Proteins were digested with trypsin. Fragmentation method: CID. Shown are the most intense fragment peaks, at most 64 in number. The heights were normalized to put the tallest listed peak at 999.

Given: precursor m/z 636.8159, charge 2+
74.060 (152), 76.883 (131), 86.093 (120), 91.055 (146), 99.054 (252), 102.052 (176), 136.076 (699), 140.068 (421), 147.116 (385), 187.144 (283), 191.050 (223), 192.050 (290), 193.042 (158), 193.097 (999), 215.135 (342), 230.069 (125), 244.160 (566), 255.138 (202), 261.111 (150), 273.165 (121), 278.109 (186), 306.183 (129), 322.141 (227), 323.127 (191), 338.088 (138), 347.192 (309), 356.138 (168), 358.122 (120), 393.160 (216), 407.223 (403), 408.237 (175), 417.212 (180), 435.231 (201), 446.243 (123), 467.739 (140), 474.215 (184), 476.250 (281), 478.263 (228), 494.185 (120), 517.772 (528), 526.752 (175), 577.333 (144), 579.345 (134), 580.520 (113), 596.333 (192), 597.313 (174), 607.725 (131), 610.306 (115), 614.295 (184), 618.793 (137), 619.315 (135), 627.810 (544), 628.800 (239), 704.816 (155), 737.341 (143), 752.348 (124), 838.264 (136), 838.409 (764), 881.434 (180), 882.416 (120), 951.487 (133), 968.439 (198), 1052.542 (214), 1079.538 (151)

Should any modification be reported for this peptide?
Yes, record carbamidomethylation on C6.

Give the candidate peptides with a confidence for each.
GYTLTC[Carbamidomethyl]VAYPK
Reliability: confident, 99%

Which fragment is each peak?
74.06 T immonium
136.08 Y immonium
193.10 a2
322.14 b3
407.22 y3
417.21 b4-H2O
467.74 y8-NH3²⁺
476.25 y8²⁺
478.26 y4
517.77 y9-H2O²⁺
577.33 y5
627.81 prec-H2O²⁺
838.41 y7
951.49 y8
1052.54 y9

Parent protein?
(2Fe-2S)-binding protein (fdx, I3R5R2), residues 173 to 183.

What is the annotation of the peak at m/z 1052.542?
The peak at m/z 1052.542 is assigned to y9, which represents the last 9 residues (TLTCVAYPK), charge 1+.

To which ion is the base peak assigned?
Peak m/z 193.097 -> a2: the first 2 residues (GY), charge 1+, minus CO.